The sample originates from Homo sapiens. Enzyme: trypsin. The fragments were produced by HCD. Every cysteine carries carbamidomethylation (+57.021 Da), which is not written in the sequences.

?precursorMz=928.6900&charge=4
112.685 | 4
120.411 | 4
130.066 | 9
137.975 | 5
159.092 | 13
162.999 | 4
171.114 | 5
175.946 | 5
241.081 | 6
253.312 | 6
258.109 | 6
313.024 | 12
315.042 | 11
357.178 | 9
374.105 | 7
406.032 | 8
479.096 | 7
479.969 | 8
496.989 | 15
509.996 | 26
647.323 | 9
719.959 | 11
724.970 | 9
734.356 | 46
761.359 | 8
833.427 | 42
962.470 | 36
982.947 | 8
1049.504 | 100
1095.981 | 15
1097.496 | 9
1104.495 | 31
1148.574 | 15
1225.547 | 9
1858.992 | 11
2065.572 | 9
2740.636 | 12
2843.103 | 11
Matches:
1) QEVIQEEEEIIHEDNEWGIELVSEVSEEELK isolated at M+1, uncertain, 55%
2) QEVIQEEEEIIHEDN(+0.98)EWGIELVSEVSEEELK, outside chance, 20%
3) QEVIQ(+0.98)EEEEIIHEDNEWGIELVSEVSEEELK, outside chance, 10%
Neutral mass: 3710.731 Da (M+1 peak)
Peaks accounted for for the first candidate: 1049.504 (y9), 734.356 (y6), 833.427 (y7), 962.470 (y8), 1104.495 (b18²⁺), 1148.574 (y10), 1095.981 (b18-NH3²⁺), 159.092 (imm(W)), 1225.547 (b20²⁺), 647.323 (y5), 357.178 (b3), 982.947 (b16²⁺), 258.109 (b2), 241.081 (b2-NH3), 171.114 (internal GI)